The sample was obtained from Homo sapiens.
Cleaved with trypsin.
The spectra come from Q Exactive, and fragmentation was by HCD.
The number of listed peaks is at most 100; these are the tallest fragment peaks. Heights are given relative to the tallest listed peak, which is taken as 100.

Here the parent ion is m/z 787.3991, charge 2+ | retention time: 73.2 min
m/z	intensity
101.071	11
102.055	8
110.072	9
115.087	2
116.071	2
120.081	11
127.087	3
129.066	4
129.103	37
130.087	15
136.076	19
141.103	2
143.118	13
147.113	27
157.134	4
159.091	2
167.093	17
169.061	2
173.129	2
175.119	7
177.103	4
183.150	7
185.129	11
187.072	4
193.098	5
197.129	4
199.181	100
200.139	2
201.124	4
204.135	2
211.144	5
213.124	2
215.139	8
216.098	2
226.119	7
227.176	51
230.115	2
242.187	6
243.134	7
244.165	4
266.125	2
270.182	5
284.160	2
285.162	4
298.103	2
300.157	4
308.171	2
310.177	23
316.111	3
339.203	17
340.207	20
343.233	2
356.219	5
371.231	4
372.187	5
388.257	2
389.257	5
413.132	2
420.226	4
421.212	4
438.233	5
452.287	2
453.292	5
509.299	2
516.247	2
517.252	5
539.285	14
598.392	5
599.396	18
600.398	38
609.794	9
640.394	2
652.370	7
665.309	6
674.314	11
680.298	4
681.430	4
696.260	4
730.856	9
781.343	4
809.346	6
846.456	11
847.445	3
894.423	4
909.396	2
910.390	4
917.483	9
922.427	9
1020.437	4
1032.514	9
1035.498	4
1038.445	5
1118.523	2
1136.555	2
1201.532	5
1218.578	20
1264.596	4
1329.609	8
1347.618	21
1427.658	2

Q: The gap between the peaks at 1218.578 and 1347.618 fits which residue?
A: Peak-to-peak difference 129.040; matches glutamate (E), residue mass 129.043.

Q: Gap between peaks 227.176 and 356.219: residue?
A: Here the gap is 129.043, a match for glutamate (E) with its residue mass of 129.043.

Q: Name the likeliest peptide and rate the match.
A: LLEGEDAH[+57.0215]LTQYK
Probability correct: 90%
Also possible: none close

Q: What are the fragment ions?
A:
a2	199.18
b2	227.18
y1-H2O	129.10
y1	147.11
y2	310.18
y11	1347.62
y10	1218.58
immonium Y	136.08
y1-NH3	130.09
y4	539.29
y6	846.46
y11^2	674.31
immonium Q	101.07
y10^2	609.79
y12^2	730.86
y7	917.48
y8	1032.51
b8	922.43
immonium H	110.07
immonium E	102.06
int. LT	215.14
y11-H2O	1329.61
int. LE	243.13
y5	652.37
y11-H2O^2	665.31
y3	438.23
b3	356.22
y3-NH3	421.21
int. EG	187.07
y3-H2O	420.23
int. LT-H2O	197.13
int. LEG	300.16
b10	1136.56
int. AH[+57.0215]	266.13
int. TQ	230.12
int. EG-H2O	169.06
int. H[+57.0215]L	308.17

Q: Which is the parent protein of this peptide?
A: Keratin, type I cytoskeletal 17 (KRT17, Q04695), residues 387 to 399.